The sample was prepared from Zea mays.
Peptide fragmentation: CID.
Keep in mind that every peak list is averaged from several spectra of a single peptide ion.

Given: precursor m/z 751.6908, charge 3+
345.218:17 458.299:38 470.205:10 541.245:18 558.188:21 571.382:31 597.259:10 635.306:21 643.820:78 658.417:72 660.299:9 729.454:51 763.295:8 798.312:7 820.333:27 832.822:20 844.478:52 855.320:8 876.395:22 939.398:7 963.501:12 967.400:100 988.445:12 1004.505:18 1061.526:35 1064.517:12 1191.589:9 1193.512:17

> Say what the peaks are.
345.218 is y3+ | 458.299 is y4+ | 558.188 is internal-PQGC(cam)D | 571.382 is y5+ | 635.306 is y12-NH3++ | 643.820 is y12++ | 658.417 is y6+ | 660.299 is b5+ | 729.454 is y7+ | 798.312 is b13++ | 820.333 is b6+ | 832.822 is b14-H2O++ | 844.478 is y8+ | 939.398 is a7+ | 967.400 is b7+ | 1004.505 is y9+ | 1061.526 is y10+

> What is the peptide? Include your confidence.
{"IFFHDC(cam)FPQGC(cam)DASILLGR": 0.99}

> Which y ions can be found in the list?
y3, y4, y5, y6, y7, y8, y9, y10 and y12.

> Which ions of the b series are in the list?
b5, b6, b7 and b13.

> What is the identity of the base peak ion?
Peak at m/z 967.400, assigned b7+: the first 7 residues (IFFHDCF), charge 1+.

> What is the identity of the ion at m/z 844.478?
At m/z 844.478: y8+, corresponding to the last 8 residues (DASILLGR), charge 1+.